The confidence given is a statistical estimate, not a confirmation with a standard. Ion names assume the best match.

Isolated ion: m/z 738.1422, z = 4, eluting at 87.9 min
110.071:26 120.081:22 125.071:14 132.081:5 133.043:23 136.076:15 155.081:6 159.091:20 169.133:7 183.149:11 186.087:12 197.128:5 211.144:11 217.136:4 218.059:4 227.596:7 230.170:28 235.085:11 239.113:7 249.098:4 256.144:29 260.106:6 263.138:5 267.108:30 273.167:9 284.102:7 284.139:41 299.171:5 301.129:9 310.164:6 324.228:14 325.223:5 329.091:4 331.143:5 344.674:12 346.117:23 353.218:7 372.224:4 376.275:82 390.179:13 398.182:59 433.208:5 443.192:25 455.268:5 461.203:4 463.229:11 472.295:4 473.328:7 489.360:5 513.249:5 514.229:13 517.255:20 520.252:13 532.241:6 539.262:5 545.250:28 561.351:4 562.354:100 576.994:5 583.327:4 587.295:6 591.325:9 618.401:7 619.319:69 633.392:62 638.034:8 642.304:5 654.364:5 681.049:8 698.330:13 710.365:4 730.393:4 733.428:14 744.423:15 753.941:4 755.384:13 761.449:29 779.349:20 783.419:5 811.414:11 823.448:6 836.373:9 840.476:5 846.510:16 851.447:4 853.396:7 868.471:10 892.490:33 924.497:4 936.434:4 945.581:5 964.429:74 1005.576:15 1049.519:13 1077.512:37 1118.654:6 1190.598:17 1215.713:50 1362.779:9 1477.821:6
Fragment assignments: 376.275 (y1), 562.354 (y2), 633.392 (y3), 761.449 (y4), 892.490 (y5), 1005.576 (y6), 1118.654 (y7), 1215.713 (y8), 1362.779 (y9), 267.108 (b2), 463.229 (b4), 520.252 (b5), 619.319 (b6), 310.164 (b6 2+), 779.349 (b7), 390.179 (b7 2+), 836.373 (b8), 964.429 (b9), 1077.512 (b10), 539.262 (b10 2+), 1190.598 (b11), 273.167 (y2-NH3 2+), 744.423 (y4-NH3), 823.448 (y11-NH3 2+), 249.098 (b2-H2O), 239.113 (a2), 591.325 (a6), 936.434 (a9), 1049.519 (a10), 169.133 (int(PV-CO)), 183.149 (int(IP-CO)), 186.087 (int(GQ)), 197.128 (int(PV)), 211.144 (int(IP)), 218.059 (int(C[Carbamidomethyl]G)), 256.144 (int(PW-CO)), 260.106 (int(VC[Carbamidomethyl])), 284.139 (int(PW)), 299.171 (int(GQI)), 301.129 (int(WN)), 324.228 (int(IIP)), 331.143 (int(MQA)), 346.117 (int(C[Carbamidomethyl]GQ)), 353.218 (int(PVGV)), 398.182 (int(PWN)), 455.268 (int(PLLM)), 513.249 (int(PVGVC[Carbamidomethyl])), 545.250 (int(PWNF)), 583.327 (int(PLLMQ)), 642.304 (int(PWNFP)), 654.364 (int(PLLMQA)), 755.384 (int(PWNFPL)), 110.071 (H immonium), 120.081 (F immonium), 133.043 (C(cam) immonium), 159.091 (W immonium), 230.170 (whole tag)
Ranking:
1. HEPVGVC[Carbamidomethyl]GQIIPWNFPLLMQAWK[TMT6plex] (0.99)
Elemental formula: C136[13C]4H210N33[15N]O32S2 | Intensity explained: 78% | Bonds covered: 18 of 22 | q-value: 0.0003 | Source protein: Aldehyde dehydrogenase, mitochondrial (Aldh2, P47738) | Protein positions: 175-197

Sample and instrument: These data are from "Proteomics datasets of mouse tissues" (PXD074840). Species of origin: Mus musculus. Sample conditions: strain: C57BL/6N; sex: male and female mixed in TMT set. Proteins were subjected to digestion with trypsin. Acquisition details: instrument Orbitrap Exploris 240, fragmentation HCD.